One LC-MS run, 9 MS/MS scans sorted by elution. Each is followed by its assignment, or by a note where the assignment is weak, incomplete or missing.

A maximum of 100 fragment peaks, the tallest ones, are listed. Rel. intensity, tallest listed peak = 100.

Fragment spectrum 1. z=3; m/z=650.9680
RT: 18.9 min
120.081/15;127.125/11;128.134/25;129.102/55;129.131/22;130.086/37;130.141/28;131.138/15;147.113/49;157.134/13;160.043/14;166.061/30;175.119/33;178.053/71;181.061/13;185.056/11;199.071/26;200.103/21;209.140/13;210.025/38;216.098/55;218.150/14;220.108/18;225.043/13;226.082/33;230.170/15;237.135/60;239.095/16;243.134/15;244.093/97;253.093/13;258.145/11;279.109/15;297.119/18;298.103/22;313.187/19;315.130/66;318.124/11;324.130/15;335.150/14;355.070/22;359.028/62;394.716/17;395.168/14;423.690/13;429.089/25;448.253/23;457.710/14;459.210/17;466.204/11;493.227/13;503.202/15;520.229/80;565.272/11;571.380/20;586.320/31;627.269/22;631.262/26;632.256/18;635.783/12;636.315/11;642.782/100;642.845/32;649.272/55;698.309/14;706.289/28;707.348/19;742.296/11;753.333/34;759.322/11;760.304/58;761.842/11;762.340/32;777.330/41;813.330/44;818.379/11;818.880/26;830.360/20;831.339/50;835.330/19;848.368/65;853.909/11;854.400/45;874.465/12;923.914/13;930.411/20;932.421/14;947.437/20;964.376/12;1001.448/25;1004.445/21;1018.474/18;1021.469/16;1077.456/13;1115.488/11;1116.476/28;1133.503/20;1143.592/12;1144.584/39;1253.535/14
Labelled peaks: no assignments
Interpretation: not identified

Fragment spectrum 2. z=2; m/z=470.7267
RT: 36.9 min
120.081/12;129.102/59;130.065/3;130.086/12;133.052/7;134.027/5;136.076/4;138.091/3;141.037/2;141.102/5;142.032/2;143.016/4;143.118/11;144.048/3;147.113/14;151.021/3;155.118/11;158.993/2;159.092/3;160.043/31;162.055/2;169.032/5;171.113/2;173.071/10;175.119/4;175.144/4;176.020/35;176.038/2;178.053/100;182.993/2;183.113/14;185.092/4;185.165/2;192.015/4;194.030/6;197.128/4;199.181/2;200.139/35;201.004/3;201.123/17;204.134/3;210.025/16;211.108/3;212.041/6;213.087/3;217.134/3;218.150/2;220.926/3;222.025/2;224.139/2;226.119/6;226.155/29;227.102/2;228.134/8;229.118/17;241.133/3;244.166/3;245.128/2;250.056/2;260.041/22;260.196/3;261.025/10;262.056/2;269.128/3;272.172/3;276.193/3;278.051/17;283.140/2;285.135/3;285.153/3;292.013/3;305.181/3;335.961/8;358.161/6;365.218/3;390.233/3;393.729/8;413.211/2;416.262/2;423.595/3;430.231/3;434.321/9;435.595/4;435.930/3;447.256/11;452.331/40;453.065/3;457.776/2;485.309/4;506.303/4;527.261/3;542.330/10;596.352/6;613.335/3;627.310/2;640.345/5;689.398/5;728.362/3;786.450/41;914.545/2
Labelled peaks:
- 147.113: y1 +K
- 218.150: y2 +A
- 365.218: y3 +F
- 613.335: y5 +TF
- 728.362: y6 +D
- 413.211: y7(2+) +P
- 213.087: b2 +DP
- 129.102: y1-H2O
- 130.086: y1-NH3
- 200.139: y2-H2O
- 201.123: y2-NH3
- 185.092: a2
- 120.081: immonium F
Interpretation: DPDTFFAK 85%
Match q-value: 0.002

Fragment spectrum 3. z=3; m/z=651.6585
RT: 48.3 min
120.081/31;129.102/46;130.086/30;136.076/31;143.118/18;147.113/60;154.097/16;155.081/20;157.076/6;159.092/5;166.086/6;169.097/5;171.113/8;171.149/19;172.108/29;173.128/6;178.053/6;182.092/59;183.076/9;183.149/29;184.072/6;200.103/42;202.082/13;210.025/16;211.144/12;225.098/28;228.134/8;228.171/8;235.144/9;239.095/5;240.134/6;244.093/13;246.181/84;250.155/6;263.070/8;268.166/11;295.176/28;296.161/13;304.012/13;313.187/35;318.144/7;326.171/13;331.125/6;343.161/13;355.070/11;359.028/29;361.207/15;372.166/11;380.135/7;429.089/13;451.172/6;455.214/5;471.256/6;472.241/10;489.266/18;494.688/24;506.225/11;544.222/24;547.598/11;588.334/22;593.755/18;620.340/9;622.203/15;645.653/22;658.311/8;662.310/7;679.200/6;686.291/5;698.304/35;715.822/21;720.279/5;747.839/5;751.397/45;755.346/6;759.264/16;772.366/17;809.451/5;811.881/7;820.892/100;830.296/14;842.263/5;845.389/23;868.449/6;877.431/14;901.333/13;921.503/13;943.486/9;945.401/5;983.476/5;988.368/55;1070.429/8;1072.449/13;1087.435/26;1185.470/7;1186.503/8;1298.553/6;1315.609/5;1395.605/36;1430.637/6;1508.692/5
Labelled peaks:
- 147.113: y1 +K
- 246.181: y2 +V
- 361.207: y3 +D
- 489.266: y4 +Q
- 588.334: y5 +V
- 751.397: y6 +Y
- 921.503: y8 +GI
- 1315.609: y11 +E(na)NE
- 658.311: y11(2+)
- 1430.637: y12 +D
- 715.822: y12(2+)
- 772.366: y13(2+) +L
- 820.892: y14(2+) +P
- 547.598: y14(3+)
- 877.431: y15(2+) +I
- 200.103: b2 +QA
- 313.187: b3 +I
- 129.102: y1-H2O
- 130.086: y1-NH3
- 228.171: y2-H2O
- 471.256: y4-H2O
- 472.241: y4-NH3
- 811.881: y14-H2O(2+)
- 182.092: b2-H2O
- 183.076: b2-NH3
- 295.176: b3-H2O
- 296.161: b3-NH3
- 620.340: b6-H2O
- 1072.449: b10-NH3
- 172.108: a2
- 645.653: precursor-H2O(3+)
- 143.118: internal-GI-CO
- 171.113: internal-GI
- 183.149: internal-IP-CO
- 211.144: internal-IP
- 228.134: internal-VQ
- 244.093: internal-NE
- 326.171: internal-PLD
- 343.161: internal-VQD
- 506.225: internal-YVQD
- 720.279: internal-PLDE(na)NE
- 136.076: immonium Y
Interpretation: QAIPLDENEGIYVQDVK + a sodium ion in place of a proton (+21.982 Da) (site open) 90%

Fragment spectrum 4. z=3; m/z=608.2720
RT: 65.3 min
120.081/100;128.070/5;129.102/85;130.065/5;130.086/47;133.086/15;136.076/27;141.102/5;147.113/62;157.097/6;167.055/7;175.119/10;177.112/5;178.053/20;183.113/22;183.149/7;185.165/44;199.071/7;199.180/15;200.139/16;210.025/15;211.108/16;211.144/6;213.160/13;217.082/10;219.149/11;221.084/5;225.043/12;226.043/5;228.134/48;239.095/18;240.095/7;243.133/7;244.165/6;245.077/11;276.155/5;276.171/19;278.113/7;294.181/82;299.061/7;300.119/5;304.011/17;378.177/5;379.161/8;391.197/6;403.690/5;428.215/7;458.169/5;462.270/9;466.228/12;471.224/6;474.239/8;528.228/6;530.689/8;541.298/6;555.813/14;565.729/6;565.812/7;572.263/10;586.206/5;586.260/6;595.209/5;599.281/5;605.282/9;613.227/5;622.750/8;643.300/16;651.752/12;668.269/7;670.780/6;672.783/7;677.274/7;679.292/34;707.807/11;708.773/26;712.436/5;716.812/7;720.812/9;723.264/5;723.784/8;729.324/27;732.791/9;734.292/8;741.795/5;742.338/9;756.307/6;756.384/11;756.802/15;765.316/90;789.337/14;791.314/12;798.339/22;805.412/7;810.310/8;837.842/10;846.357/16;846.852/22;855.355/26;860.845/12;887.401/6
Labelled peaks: no assignments
Interpretation: unknown

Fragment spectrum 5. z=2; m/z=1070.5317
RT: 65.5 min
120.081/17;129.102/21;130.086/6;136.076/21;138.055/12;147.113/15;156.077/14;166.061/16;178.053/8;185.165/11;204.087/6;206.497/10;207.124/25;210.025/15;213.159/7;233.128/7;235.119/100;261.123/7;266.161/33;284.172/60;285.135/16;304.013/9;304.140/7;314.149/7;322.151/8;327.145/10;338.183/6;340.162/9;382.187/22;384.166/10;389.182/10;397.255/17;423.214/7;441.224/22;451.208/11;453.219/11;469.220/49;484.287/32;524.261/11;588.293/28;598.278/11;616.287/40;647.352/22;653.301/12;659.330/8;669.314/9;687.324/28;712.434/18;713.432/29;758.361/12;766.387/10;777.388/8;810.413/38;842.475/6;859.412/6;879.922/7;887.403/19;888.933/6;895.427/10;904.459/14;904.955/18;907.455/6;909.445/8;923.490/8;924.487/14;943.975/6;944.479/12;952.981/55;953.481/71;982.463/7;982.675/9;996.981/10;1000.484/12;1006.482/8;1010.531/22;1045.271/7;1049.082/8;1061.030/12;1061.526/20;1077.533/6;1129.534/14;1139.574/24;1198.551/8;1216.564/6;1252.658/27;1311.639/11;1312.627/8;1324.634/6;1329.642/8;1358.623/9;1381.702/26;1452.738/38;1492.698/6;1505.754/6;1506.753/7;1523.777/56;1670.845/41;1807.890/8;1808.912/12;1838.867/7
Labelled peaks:
- 147.113: y1 +K
- 284.172: y2 +H
- 397.255: y3 +L
- 484.287: y4 +S
- 647.352: y5 +Y
- 810.413: y6 +Y
- 923.490: y7 +I
- 1010.531: y8 +S
- 1139.574: y9 +E
- 1252.658: y10 +L
- 1381.702: y11 +E
- 1452.738: y12 +A
- 1523.777: y13 +A
- 1670.845: y14 +F
- 1807.890: y15 +H
- 904.459: y15(2+)
- 952.981: y16(2+) +P
- 469.220: b4
- 616.287: b5 +F
- 687.324: b6 +A
- 758.361: b7 +A
- 887.403: b8 +E
- 1000.484: b9 +L
- 1129.534: b10 +E
- 1216.564: b11 +S
- 1329.642: b12 +I
- 1492.698: b13 +Y
- 996.981: b17(2+)
- 129.102: y1-H2O
- 130.086: y1-NH3
- 266.161: y2-H2O
- 1505.754: y13-H2O
- 1506.753: y13-NH3
- 943.975: y16-H2O(2+)
- 314.149: b3-H2O
- 451.208: b4-H2O
- 598.278: b5-H2O
- 669.314: b6-H2O
- 1198.551: b11-H2O
- 1311.639: b12-H2O
- 441.224: a4
- 588.293: a5
- 659.330: a6
- 859.412: a8
- 1061.030: precursor-H2O(2+)
- 1061.526: precursor-NH3(2+)
- 207.124: internal-PH-CO
- 235.119: internal-PH
- 285.135: internal-HF
- 304.140: internal-SPH-H2O
- 322.151: internal-SPH
- 338.183: internal-SLH
- 382.187: internal-PHF
- 524.261: internal-PHFAA
- 653.301: internal-PHFAAE
- 120.081: immonium F
- 136.076: immonium Y
- 904.955: y15(2+) 13C
- 924.487: y7 13C
- 944.479: y16-H2O(2+) 13C
- 953.481: y16(2+) 13C
Interpretation: FSPHFAAELESIYYSLHK isolated at M+1 99%
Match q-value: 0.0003

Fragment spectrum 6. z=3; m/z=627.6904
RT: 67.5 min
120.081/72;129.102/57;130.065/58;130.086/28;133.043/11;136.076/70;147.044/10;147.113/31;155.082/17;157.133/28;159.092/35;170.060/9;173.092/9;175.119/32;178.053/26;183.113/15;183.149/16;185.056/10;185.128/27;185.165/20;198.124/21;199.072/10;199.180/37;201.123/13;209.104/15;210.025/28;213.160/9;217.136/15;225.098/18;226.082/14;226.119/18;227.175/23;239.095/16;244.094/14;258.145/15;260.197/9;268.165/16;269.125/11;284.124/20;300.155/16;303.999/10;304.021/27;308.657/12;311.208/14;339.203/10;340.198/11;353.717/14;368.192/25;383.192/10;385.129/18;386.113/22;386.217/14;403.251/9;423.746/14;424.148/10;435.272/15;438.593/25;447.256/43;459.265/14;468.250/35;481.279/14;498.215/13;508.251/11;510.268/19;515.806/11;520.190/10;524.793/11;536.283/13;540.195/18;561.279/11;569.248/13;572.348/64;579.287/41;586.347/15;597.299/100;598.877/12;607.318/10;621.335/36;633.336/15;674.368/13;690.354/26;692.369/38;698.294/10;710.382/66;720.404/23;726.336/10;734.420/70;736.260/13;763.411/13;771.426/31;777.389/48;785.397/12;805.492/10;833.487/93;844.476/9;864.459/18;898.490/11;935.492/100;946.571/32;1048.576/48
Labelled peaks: no assignments
Interpretation: unknown

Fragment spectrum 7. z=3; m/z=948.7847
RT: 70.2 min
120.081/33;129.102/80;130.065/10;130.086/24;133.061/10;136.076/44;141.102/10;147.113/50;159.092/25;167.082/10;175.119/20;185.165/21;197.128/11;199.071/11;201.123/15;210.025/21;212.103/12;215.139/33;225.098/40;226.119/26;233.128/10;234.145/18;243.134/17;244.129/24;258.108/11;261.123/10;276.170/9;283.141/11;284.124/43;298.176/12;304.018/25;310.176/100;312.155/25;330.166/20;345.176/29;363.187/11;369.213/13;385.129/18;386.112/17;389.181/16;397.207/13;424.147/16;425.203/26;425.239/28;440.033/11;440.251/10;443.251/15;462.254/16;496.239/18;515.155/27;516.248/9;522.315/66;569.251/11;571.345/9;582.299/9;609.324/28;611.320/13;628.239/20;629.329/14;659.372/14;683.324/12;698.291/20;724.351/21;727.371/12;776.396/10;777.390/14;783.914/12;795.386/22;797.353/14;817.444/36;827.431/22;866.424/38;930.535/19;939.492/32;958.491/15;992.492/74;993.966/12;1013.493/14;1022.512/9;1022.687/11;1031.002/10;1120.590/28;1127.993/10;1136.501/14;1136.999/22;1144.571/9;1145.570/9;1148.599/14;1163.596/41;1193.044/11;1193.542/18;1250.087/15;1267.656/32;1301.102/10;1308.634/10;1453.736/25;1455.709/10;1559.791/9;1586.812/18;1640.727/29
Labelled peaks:
- 175.119: y1 +R
- 522.315: y4 +PHL
- 659.372: y5 +H
- 817.444: y7 +GT
- 930.535: y8 +L
- 1148.599: y10 +SM
- 1308.634: y11 +C(cam)
- 1455.709: y12 +F
- 1136.501: y18(2+)
- 1193.044: y19(2+) +I
- 244.129: b2 +DK
- 345.176: b3 +T
- 571.345: b5 +LI
- 1127.993: y18-NH3(2+)
- 226.119: b2-H2O
- 440.251: b4-H2O
- 120.081: immonium F
- 159.092: immonium W
- 1136.999: y18(2+) 13C
- 1193.542: y19(2+) 13C
Interpretation: DKTLIEEQWEDFC(cam)SMLGTHPHLR isolated at M+2 98%
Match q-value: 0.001

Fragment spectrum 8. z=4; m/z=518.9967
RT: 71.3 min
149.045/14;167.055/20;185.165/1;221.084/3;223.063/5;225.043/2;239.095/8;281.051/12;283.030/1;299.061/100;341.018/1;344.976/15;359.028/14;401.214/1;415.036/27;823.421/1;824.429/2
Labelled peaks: no assignments
Interpretation: unknown

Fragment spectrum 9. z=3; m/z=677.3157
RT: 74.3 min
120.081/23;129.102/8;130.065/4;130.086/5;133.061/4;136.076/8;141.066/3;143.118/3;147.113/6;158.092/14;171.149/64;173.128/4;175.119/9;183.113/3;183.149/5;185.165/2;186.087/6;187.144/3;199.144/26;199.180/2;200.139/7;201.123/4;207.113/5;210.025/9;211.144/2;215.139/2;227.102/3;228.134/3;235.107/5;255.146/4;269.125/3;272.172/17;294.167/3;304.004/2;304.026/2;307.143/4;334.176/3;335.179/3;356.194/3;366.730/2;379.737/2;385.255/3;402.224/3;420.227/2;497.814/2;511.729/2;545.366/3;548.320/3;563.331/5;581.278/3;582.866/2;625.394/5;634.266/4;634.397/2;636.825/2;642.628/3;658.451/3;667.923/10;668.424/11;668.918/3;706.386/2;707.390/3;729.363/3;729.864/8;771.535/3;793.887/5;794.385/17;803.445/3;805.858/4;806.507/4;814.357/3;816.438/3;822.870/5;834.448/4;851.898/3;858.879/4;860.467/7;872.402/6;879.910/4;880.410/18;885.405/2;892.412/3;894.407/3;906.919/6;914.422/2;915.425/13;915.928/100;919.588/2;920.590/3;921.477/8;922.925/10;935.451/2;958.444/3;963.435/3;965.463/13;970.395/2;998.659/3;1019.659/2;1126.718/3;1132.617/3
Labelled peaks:
- 147.113: y1 +K
- 307.143: y2 +C(cam)
- 420.227: y3 +L
- 822.870: y13(2+)
- 872.402: y14(2+) +V
- 922.925: y15(2+) +T
- 958.444: y16(2+) +A
- 186.087: b2 +NA
- 129.102: y1-H2O
- 130.086: y1-NH3
- 814.357: y13-NH3(2+)
- 914.422: y15-NH3(2+)
- 269.125: b3-H2O
- 158.092: a2
Interpretation: NATVNILEEMNLTELC(cam)K with a potassium ion in place of a proton (+37.956 Da) (unlocalised) 40%

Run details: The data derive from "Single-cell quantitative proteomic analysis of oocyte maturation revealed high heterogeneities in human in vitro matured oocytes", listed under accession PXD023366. The material is from Homo sapiens. The sample: material: oocyte (single cell); time: metaphase II; treatment: in vitro maturation. Cleaved with trypsin. The fragmentation method was HCD, and the measurements were made on Q Exactive HF.